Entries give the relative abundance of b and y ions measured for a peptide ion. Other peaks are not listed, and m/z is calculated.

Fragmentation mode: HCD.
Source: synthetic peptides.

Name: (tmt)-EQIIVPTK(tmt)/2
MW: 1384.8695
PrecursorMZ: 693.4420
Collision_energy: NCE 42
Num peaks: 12
337.226 3 y4^2
359.213 67 b1
376.276 43 y1
477.323 11 y2
487.271 92 b2
574.376 100 y3
600.355 69 b3
673.445 21 y4
713.440 52 b4
786.529 6 y5
812.508 21 b5
899.613 2 y6

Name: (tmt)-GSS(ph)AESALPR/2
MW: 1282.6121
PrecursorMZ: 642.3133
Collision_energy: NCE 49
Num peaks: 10
175.119 94 y1
272.172 100 y2
287.192 45 b1
374.224 25 b2
385.256 13 y3
456.293 15 y4
543.325 40 y5
672.367 8 y6
741.302 3 b5
743.405 11 y7

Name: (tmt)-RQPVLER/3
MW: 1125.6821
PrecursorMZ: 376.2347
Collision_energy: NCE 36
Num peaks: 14
175.119 100 y1
193.639 29 b1^2
257.669 7 b2^2
304.162 17 y2
306.195 3 b3^2
307.187 4 y5^2
355.729 18 b4^2
386.271 27 b1
412.271 11 b5^2
417.246 58 y3
476.793 7 b6^2
516.314 23 y4
613.367 34 y5
741.425 4 y6